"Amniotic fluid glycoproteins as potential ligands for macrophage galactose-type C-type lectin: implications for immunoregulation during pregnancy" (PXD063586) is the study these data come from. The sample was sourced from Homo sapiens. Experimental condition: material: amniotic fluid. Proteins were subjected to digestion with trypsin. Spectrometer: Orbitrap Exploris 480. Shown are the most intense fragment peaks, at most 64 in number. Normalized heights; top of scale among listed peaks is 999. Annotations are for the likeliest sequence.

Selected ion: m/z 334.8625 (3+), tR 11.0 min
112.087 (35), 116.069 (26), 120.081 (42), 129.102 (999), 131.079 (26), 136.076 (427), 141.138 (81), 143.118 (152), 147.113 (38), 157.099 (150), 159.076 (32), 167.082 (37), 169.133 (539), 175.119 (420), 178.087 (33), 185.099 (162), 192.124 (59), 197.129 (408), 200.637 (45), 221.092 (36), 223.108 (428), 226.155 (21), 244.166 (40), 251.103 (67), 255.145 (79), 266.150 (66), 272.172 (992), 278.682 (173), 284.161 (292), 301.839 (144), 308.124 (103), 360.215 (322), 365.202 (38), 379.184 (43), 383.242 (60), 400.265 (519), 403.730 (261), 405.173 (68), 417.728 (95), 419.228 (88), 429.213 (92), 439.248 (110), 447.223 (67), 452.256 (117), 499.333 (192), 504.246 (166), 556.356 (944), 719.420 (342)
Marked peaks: 175.119 (y1 +R), 272.172 (y2 +P), 400.265 (y3 +K), 200.637 (y3^2), 499.333 (y4 +V), 556.356 (y5 +G), 278.682 (y5^2), 719.420 (y6 +Y), 360.215 (y6^2), 403.730 (y7^2 +S), 439.248 (y8^2 +A), 197.129 (b2 +(+26.02)-VA), 284.161 (b3 +S), 447.223 (b4 +Y), 504.246 (b5 +G), 255.145 (y2-NH3), 383.242 (y3-NH3), 192.124 (y3-NH3^2), 266.150 (b3-H2O), 429.213 (b4-H2O), 169.133 (a2), 419.228 (a4), 129.102 (int. GV-CO), 157.099 (int. GV), 159.076 (int. AS), 221.092 (int. YG), 223.108 (int. SY-CO), 226.155 (int. KP), 251.103 (int. SY), 308.124 (int. SYG), 112.087 (immonium R-NH3), 136.076 (immonium Y)
Assignment: (+26.02)-VASYGVKPR
ID confidence: high, 90%
Competing matches: none
Modifications: an acetaldehyde adduct on the N-terminus
Error: -0.1 ppm
Bond coverage: 8 of 8
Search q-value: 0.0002
From protein: Complement factor B (CFB, P00751)
Protein positions: 300-308
Taxon: Homo sapiens
Precursor neutral mass: 1001.566 Da
Residues the ladder does not order: none